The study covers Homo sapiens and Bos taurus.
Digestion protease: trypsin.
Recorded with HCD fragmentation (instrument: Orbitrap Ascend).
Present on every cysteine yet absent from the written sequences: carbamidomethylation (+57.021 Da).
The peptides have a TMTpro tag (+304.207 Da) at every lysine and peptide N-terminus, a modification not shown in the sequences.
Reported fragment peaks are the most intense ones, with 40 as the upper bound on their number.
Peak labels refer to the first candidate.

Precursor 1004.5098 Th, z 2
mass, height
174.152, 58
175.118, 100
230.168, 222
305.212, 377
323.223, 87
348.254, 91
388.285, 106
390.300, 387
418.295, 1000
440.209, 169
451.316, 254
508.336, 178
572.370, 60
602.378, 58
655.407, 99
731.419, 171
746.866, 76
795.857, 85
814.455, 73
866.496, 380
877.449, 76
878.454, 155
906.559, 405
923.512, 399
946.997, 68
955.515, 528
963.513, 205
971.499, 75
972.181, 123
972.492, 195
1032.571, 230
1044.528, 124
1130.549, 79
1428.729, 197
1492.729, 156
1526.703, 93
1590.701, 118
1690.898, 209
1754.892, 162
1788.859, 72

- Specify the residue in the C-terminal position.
  K = lysine.

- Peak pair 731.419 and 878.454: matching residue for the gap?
  The gap amounts to 147.035; the matching residue is methionine (M) with oxidation at residue mass 147.035.

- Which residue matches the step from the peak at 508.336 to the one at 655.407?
  Gap 147.071: phenylalanine (F), residue mass 147.068.

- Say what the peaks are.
  451.316 = y1 | 508.336 = y2 | 655.407 = y3 | 866.496 = y5 | 1130.549 = y7 | 1590.701 = y11 | 795.857 = y11^2 | 418.295 = b1 | 602.378 = b3 | 731.419 = b4 | 878.454 = b5 | 1032.571 = y7-H3PO4 | 1492.729 = y11-H3PO4 | 1526.703 = y11-CH4SO | 746.866 = y11-H3PO4^2 | 814.455 = b5-CH4SO | 1044.528 = b7-H3PO4 | 390.300 = a1 | 955.515 = precursor-H3PO4^2 | 305.212 = whole tag

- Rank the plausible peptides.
  IPSEM[Oxidation]PS[Phospho]PNFGK
Confidence: 99%
Other possibilities: n/a

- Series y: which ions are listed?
  y1, y2, y3, y5, y7 and y11.